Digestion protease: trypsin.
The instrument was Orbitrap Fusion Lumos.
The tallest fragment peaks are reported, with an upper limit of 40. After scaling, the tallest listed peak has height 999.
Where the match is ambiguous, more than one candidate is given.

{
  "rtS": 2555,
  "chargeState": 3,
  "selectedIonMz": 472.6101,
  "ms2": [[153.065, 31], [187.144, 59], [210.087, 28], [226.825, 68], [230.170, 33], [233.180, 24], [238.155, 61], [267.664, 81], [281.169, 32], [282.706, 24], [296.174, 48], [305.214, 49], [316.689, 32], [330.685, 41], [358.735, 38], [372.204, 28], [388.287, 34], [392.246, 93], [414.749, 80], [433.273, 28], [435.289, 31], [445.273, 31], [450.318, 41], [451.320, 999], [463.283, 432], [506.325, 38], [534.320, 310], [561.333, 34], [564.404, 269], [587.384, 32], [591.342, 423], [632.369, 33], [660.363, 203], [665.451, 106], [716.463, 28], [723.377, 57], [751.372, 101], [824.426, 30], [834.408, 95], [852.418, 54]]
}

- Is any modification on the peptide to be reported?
  Yes, modified as follows: a TMTpro tag on the N-terminus, carbamidomethylation on C5 and a TMTpro tag on K8.

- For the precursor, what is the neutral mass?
  1414.808 Da, calculated as (m/z − 1.00728) × 3.

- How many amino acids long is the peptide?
  Its length is 8 residues.

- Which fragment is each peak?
  282.706 is y2++; 305.214 is whole tag; 392.246 is b1; 435.289 is a2; 445.273 is b2-H2O; 451.320 is y1; 463.283 is b2; 506.325 is a3; 534.320 is b3; 564.404 is y2; 591.342 is b4; 665.451 is y3; 723.377 is a5; 751.372 is b5; 824.426 is a6; 834.408 is b6-H2O; 852.418 is b6

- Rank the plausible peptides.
  (tmtpro)-SAAGC(cam)TIK(tmtpro)
Reliability: 0.99

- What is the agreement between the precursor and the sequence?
  -1.0 ppm, based on a calculated m/z of 472.6106.

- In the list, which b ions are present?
  b1, b2, b3, b4, b5 and b6.